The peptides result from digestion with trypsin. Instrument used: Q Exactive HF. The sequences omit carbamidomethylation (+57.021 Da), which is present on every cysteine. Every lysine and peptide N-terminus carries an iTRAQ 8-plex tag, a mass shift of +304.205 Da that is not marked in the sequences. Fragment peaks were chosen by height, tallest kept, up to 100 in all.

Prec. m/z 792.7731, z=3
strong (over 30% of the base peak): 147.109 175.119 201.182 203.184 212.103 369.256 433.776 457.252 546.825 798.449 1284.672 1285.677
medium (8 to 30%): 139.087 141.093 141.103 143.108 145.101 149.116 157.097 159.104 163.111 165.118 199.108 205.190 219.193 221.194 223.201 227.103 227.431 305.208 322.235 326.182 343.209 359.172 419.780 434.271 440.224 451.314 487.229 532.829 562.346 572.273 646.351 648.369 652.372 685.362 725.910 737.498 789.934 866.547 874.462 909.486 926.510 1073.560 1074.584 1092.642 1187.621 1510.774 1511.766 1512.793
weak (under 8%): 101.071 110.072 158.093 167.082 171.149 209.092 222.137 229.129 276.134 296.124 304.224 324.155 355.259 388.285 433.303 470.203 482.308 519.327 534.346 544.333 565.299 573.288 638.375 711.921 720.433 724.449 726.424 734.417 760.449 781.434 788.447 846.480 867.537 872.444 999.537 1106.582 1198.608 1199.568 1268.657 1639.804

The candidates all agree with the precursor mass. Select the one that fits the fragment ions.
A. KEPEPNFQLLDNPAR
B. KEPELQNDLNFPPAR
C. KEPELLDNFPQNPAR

It is A, KEPEPNFQLLDNPAR.

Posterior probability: 0.99
Fragment ions: 101.071 [imm Q], 158.093 [y1-NH3], 175.119 [y1], 199.108 [EP-CO internal], 209.092 [EP-H2O internal], 212.103 [PN internal], 227.103 [EP internal], 229.129 [y4(2+)], 276.134 [FQ internal], 324.155 [PEP internal], 326.182 [y3-NH3], 343.209 [y3], 359.172 [PNF internal], 369.256 [b1(2+)], 433.776 [b2(2+)], 440.224 [y4-NH3], 457.252 [y4], 482.308 [b3(2+)], 487.229 [PNFQ internal], 546.825 [b4(2+)], 572.273 [y5], 652.372 [b6(2+)], 685.362 [y6], 725.910 [b7(2+)], 737.498 [b1], 781.434 [y7-NH3], 789.934 [b8(2+)], 798.449 [y7], 846.480 [b9(2+)], 866.547 [b2], 909.486 [y8-NH3], 926.510 [y8], 1073.560 [y9], 1092.642 [b4], 1187.621 [y10], 1284.672 [y11], 1285.677 [y11 M+1], 1510.774 [y13], 1511.766 [y13 M+1], 1639.804 [y14]